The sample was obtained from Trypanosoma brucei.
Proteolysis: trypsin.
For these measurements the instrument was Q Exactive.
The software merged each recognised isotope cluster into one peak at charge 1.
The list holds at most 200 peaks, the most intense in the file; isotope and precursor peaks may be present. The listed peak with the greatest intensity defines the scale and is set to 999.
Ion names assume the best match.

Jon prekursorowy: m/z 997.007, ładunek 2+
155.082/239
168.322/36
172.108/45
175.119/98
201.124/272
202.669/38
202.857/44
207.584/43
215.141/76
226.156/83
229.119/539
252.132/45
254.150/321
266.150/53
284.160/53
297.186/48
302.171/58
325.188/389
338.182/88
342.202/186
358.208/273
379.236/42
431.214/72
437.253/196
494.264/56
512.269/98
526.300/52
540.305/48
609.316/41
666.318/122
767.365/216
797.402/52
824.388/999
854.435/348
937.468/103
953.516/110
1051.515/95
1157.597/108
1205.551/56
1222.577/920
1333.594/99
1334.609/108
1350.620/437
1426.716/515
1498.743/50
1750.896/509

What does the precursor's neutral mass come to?
Neutral mass: 1991.999 Da; formula: (m/z − 1.00728) × 2.

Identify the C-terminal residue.
Arginine, i.e. R.

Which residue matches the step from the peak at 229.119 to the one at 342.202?
The difference is 113.083, which corresponds to leucine or isoleucine (L/I), residue mass 113.084.

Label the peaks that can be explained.
mz,ion
824.388,y8
1222.577,y12
229.119,b2
1350.620,y13
201.124,a2
767.365,y7
437.253,y3
342.202,b3
666.318,y6
1334.609,y13-NH3 13C
937.468,y9
1333.594,y13-NH3
175.119,y1
512.269,b5-H2O
1051.515,y10
338.182,y2
215.141,int. TL
431.214,int. EIST
302.171,int. IST
1205.551,y12-NH3
284.160,int. IST-H2O

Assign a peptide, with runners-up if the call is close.
VEISTLQGNNIGTGGDVYR
Confidence: high, 99%

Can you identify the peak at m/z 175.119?
m/z 175.119 is identified as y1, representing the last residue (R), charge 1+.

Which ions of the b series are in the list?
b2 and b3.

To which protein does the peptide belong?
C2 domain-containing protein (Tb04.29M18.770, Q583I5), residues 259 to 277.